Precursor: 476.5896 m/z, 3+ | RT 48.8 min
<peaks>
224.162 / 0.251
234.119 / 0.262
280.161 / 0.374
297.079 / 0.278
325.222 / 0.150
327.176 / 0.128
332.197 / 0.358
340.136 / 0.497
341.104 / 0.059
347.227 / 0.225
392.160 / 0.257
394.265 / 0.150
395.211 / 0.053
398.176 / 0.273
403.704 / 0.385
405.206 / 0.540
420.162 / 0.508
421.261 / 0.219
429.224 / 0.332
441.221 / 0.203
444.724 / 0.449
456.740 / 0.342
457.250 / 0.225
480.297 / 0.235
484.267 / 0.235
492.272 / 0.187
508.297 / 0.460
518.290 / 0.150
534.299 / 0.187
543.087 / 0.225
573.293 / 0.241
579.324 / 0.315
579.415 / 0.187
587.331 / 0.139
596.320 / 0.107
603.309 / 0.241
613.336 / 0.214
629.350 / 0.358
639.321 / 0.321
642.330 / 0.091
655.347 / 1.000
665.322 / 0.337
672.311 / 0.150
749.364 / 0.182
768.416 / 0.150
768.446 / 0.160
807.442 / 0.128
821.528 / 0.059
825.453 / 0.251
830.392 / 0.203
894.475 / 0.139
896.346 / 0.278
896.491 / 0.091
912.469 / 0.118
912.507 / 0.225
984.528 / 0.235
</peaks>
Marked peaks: {"405.206": "y4", "518.290": "y5", "655.347": "y6", "825.453": "y8", "603.309": "b6", "807.442": "y8-H2O", "894.475": "y9-H2O", "613.336": "y12-H2O++", "280.161": "b3-H2O", "332.197": "internal-LFA"}
Matches:
1. SPLFASGLHLSGNK, probability 99%
Mods: none | Formula: C64H102N18O19 | Calculated monoisotopic mass: 1426.7569 Da | Precursor error: -6.9 ppm | Neutral mass: 1426.747 Da

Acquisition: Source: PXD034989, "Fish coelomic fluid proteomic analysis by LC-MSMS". The proteins had been digested by trypsin. Spectrometer: timsTOF Pro.